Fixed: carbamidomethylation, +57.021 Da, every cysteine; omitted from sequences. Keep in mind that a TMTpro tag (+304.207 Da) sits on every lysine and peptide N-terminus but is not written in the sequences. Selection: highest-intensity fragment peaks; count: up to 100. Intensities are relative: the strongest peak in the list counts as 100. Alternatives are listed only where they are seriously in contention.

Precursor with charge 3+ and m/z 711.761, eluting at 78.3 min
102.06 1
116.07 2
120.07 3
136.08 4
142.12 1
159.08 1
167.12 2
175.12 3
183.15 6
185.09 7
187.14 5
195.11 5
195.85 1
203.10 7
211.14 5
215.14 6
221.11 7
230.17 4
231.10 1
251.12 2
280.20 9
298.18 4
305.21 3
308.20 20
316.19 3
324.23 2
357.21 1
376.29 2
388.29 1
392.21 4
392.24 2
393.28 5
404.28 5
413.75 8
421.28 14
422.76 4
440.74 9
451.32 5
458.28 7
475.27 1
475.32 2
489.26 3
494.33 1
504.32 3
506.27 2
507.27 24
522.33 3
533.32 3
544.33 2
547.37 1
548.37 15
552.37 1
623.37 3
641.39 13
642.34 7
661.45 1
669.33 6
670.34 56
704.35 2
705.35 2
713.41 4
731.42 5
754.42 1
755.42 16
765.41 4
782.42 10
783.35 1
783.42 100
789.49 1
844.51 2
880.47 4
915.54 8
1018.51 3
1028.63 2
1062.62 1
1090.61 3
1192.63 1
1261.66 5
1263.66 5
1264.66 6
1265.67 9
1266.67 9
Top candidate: VEPTLALVESELPK
ID confidence: 0.90
Other candidates: none found
Theoretical neutral mass: 2132.2590 Da
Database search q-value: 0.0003
Order not fixed by the main ion series: P3-T4, V8-E11
Fragment ions:
* 102.06 = imm. E
* 305.21 = tag ion
* 376.29 = a1
* 404.28 = b1
* 451.32 = y1
* 533.32 = b2
* 548.37 = y2
* 661.45 = y3
* 713.41 = b4-H2O
* 731.42 = b4
* 844.51 = b5
* 915.54 = b6
* 1028.63 = b7

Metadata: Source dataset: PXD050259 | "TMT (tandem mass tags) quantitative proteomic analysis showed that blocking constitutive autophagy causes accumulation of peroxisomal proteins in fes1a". Material from Arabidopsis thaliana was analysed. Sample details: material: seedlings; medium: MS solid medium. Proteins were digested with trypsin. Peptides were fragmented with HCD and the spectra were recorded on Q Exactive HF.